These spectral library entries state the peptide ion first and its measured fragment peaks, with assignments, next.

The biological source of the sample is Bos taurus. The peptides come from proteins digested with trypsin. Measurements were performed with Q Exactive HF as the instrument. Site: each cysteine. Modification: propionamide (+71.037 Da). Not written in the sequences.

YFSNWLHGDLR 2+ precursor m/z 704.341
110.072   12 = H immonium
120.081   24 = F immonium
129.102   3
136.076   33 = Y immonium
159.091   8 = W immonium
175.119   11 = y1
191.118   2
202.082   3 = SN internal
219.112   4
221.128   3
233.164   4
235.106   2 = FS internal
251.150   2 = LH internal
261.160   2
271.177   2 = y2-NH3
272.173   4
283.144   42 = a2
288.203   100 = y2
299.159   3 = y5++
301.128   3 = NW internal
310.116   4 = HGD internal
311.139   15 = b2
349.150   2 = FSN internal
380.160   2 = b3-H2O
388.161   6 = SNW internal
398.171   3 = b3
403.226   2 = y3
423.198   3 = LHGD internal
448.739   3 = y7++
460.250   18 = y4
494.202   3 = b4-H2O
505.762   4 = y8++
529.311   5
538.313   3
540.765   3 = y9-NH3++
549.276   10 = y9++
595.391   6
597.309   45 = y5
622.811   6 = y10++
653.269   4
670.301   4 = a5
681.269   3 = b5-NH3
686.824   3
687.317   3
694.902   2
695.828   4 = p-NH3++
698.292   4 = b5
710.392   30 = y6
766.349   2
794.352   3 = b6-NH3
810.348   5
811.364   3
837.519   5
896.473   13 = y7
938.565   8
948.434   3 = b7
957.417   2
1010.515   7 = y8
1075.613   3
1080.516   3 = y9-NH3
1097.544   28 = y9
1103.460   3 = b9-NH3
1120.477   10 = b9
1244.608   3 = y10
Assignment confidence: 99%

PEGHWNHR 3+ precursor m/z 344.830
72.081   19
84.045   10 = E-H2O immonium
84.081   12
86.097   100
86.303   4
88.040   5
102.055   5 = E immonium
110.071   32 = H immonium
112.087   9 = R-NH3 immonium
113.070   5
115.087   5
129.102   11
130.086   5
131.118   9
136.075   7
143.118   7
147.112   9
158.093   20 = y1-NH3
159.092   27 = W immonium
167.093   9
171.113   8
175.119   97 = y1
178.499   4
185.164   4
195.088   12
197.098   18
199.108   8 = a2
200.139   4
201.123   6
212.953   6
212.978   9
218.478   9
225.123   7
232.140   10
242.150   14
266.113   6 = b3-H2O
270.666   6
278.661   4
298.139   5 = y4-NH3++
303.565   4
306.119   9 = EGH-H2O internal
306.830   6
310.187   18
312.178   14 = y2
324.129   5 = EGH internal
327.215   18
328.198   12
331.208   10
347.200   4
375.181   15 = y5++
393.184   9 = a4
403.693   11 = y6++
421.182   9 = b4
426.220   25 = y3
428.245   7
430.278   10
446.274   26
459.208   10 = y7-H2O++
468.213   15 = y7++
557.303   7
574.328   7
575.320   4
595.277   4 = y4-NH3
612.300   34 = y4
Assignment confidence: 99%

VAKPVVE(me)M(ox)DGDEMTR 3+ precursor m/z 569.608
129.102   85
130.087   10
136.076   100
143.118   26 = a2
147.113   18
169.134   21
171.112   14 = b2
175.120   21 = y1
181.097   45
197.129   30
200.140   18
215.140   15
228.135   11
229.117   12
276.167   12 = y2
292.129   37
296.195   18 = PVV internal
303.568   11
311.267   10
373.716   11
374.237   14
407.207   28 = y3
420.236   17
459.231   10
495.326   17 = b5
536.251   32 = y4
548.712   12
587.275   12
594.396   31 = b6
632.319   20
651.274   24 = y5
672.805   11 = y12-CH4SO++
673.325   11
704.815   17 = y12++
708.303   62 = y6
709.298   13
737.457   15 = b7
745.416   13
746.424   15
768.851   23 = y13++
823.327   69 = y7
824.319   24
829.418   13
838.459   19
846.453   71
906.374   12
957.488   22
970.356   13 = y8
1084.261   12
1113.435   11 = y9
Assignment confidence: 90%